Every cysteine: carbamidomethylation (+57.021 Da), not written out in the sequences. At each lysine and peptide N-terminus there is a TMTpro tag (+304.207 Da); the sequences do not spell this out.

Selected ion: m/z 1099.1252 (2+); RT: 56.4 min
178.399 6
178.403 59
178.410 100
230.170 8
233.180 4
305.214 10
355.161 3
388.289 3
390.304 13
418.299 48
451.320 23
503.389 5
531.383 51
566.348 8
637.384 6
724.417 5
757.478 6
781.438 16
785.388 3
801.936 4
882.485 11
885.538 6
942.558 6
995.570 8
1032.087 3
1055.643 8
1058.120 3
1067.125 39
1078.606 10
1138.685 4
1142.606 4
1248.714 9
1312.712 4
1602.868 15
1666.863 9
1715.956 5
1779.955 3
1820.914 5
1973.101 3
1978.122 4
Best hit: ILPEQGLM(+15.99)LTGSADK (confidence 99%)
Formula: C84[13C]14H167N19[15N]4O30S
Theoretical neutral mass: 2196.2321 Da
Mass error: +1.7 ppm
Bonds covered: 13 of 14
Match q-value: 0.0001
Measured neutral mass: 2196.236 Da
Fragment annotation:
178.399 6 unknown
178.403 59 unknown
178.410 100 unknown
230.170 8 unknown
233.180 4 unknown
305.214 10 whole tag
355.161 3 internal PEQ
388.289 3 unknown
390.304 13 a1
418.299 48 b1
451.320 23 y1
503.389 5 a2
531.383 51 b2
566.348 8 y2
637.384 6 y3
724.417 5 y4
757.478 6 b4
781.438 16 y5
785.388 3 unknown
801.936 4 unknown
882.485 11 y6
885.538 6 b5
942.558 6 b6
995.570 8 y7
1032.087 3 unknown
1055.643 8 b7
1058.120 3 unknown
1067.125 39 p-CH4SO++
1078.606 10 y8-CH4SO
1138.685 4 b8-CH4SO
1142.606 4 y8
1248.714 9 y10-CH4SO
1312.712 4 y10
1602.868 15 y13-CH4SO
1666.863 9 y13
1715.956 5 y14-CH4SO
1779.955 3 y14
1820.914 5 unknown
1973.101 3 unknown
1978.122 4 unknown

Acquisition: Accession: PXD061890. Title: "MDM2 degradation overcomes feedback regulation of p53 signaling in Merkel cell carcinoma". The sample was prepared from Homo sapiens. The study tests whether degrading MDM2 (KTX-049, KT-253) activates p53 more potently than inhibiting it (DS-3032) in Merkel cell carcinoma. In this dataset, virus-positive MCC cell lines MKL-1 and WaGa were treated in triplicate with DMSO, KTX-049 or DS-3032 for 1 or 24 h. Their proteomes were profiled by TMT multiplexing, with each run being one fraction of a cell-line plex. The proteins were cleaved with trypsin. Spectra from Orbitrap Fusion Lumos, fragmentation method HCD.